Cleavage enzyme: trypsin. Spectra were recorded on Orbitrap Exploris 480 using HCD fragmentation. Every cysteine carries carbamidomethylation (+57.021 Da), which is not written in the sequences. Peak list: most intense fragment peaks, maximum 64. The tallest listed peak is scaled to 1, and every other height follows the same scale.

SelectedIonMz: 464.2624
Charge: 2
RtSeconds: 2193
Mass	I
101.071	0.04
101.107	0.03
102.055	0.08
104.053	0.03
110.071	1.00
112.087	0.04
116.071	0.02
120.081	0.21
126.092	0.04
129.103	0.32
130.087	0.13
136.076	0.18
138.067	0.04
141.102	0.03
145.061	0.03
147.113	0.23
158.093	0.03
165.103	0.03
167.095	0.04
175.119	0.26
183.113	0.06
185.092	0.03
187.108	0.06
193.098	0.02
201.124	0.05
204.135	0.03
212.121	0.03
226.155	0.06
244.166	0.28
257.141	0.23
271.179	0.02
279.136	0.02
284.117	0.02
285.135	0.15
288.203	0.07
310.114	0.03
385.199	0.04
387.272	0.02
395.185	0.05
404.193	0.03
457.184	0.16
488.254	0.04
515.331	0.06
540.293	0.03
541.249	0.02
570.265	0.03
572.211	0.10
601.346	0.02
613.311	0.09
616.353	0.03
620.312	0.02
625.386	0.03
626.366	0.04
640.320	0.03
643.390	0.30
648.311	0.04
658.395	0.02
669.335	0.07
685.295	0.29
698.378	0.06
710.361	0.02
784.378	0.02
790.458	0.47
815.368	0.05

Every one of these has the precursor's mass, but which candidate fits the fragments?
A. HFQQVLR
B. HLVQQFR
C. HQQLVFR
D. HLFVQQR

A
b and y ions matched in the spectrum: 9 for A, 2 for B, 2 for C and 2 for D.

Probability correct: 99%
Assignments: y1 +R at 175.12; y2 +L at 288.20; y3 +V at 387.27; y4 +Q at 515.33; y5 +Q at 643.39; y6 +F at 790.46; b2 +HF at 285.14; b4 +QQ at 541.25; b5 +V at 640.32; y1-NH3 at 158.09; y2-NH3 at 271.18; y5-NH3 at 626.37; b3-H2O at 395.19; a2 at 257.14; a3 at 385.20; internal FQQ at 404.19; Q immonium at 101.07; H immonium at 110.07; R-NH3 immonium at 112.09; F immonium at 120.08